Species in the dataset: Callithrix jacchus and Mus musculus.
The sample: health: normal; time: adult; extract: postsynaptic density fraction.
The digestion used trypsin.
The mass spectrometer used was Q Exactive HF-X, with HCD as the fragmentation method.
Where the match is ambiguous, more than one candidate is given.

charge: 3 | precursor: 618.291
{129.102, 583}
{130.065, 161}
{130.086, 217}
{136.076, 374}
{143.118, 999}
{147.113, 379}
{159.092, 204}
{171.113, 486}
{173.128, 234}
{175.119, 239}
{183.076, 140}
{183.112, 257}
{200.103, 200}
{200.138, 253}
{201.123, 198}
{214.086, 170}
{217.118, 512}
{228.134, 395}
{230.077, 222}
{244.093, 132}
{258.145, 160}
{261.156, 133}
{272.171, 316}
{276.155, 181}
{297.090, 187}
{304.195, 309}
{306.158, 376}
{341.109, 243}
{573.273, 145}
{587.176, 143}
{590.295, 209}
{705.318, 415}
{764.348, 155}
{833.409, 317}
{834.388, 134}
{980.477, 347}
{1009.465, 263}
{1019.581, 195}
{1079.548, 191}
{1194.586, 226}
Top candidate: VAQDNMDVFKDQWEK
Match confidence: 99%
Intensity explained: 51%
Measured neutral mass: 1851.851 Da
Order taken from the database: V1-A2, Q3-M6, Q12-W13
Ion assignments: y1-H2O+ = 129.102, y1-NH3+ = 130.086, a2+ = 143.118, y1+ = 147.113, imm. W = 159.092, b2+ = 171.113, int AQ = 200.103, int DN = 230.077, int QD = 244.093, y2-H2O+ = 258.145, y2+ = 276.155, y4-NH3+ = 573.273, y4+ = 590.295, y5+ = 705.318, y6+ = 833.409, y7+ = 980.477, y8+ = 1079.548, y9+ = 1194.586